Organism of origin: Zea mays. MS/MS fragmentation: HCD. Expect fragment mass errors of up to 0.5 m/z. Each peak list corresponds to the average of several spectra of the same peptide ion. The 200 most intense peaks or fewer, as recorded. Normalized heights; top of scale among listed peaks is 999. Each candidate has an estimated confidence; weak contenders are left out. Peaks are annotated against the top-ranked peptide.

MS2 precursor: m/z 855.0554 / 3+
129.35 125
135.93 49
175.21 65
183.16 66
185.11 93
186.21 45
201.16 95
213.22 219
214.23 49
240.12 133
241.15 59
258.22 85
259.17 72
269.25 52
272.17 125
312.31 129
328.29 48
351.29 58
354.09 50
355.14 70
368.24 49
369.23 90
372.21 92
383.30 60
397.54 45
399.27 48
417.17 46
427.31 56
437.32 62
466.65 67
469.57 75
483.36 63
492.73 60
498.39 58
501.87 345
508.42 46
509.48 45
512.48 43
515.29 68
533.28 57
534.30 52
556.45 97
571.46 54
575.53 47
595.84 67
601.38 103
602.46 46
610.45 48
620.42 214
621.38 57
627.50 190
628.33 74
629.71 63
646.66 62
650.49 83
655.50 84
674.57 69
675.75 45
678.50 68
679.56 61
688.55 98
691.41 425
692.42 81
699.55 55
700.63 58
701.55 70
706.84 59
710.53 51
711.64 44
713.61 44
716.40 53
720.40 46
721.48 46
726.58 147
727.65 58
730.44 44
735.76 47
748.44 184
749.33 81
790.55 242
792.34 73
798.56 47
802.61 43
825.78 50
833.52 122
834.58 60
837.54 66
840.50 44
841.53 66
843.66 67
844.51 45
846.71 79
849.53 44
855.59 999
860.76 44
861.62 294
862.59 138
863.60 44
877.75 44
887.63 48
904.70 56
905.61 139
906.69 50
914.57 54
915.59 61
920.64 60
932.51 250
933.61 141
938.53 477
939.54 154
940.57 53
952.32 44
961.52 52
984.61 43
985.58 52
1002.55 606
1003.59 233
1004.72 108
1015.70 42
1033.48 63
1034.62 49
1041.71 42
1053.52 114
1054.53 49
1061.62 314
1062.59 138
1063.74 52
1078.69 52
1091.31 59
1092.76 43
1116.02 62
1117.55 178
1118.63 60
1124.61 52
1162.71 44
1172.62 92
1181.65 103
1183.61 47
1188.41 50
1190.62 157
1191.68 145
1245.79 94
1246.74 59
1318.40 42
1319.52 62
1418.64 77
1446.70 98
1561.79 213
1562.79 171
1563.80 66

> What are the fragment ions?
[(175.21, "y1"), (272.17, "y2"), (533.28, "y4"), (620.42, "y5"), (691.41, "y6"), (790.55, "y7"), (905.61, "y8"), (1002.55, "y9"), (501.87, "y9++"), (1117.55, "y10"), (601.38, "b4"), (748.44, "b5"), (861.62, "b6"), (932.51, "b7"), (1061.62, "b8"), (1190.62, "b9"), (595.84, "b9++"), (688.55, "b11++"), (1446.70, "b12"), (1561.79, "b13"), (515.29, "y4-H2O"), (984.61, "y9-H2O"), (985.58, "y9-NH3"), (269.25, "b2-NH3"), (730.44, "b5-H2O"), (914.57, "b7-H2O"), (1172.62, "b9-H2O"), (258.22, "a2"), (720.40, "a5"), (833.52, "a6"), (1162.71, "a9"), (621.38, "y5 iso1"), (692.42, "y6 iso1"), (749.33, "b5 iso1"), (862.59, "b6 iso1"), (906.69, "y8 iso1"), (933.61, "b7 iso1"), (1003.59, "y9 iso1"), (1062.59, "b8 iso1"), (1118.63, "y10 iso1"), (1191.68, "b9 iso1"), (1562.79, "b13 iso1")]

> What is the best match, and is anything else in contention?
1. ERWEFIAEEQGADPDVASNM[Oxidation]PR	99%

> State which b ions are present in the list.
b4, b5, b6, b7, b8, b9, b11, b12 and b13.

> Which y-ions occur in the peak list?
y1, y2, y4, y5, y6, y7, y8, y9 and y10.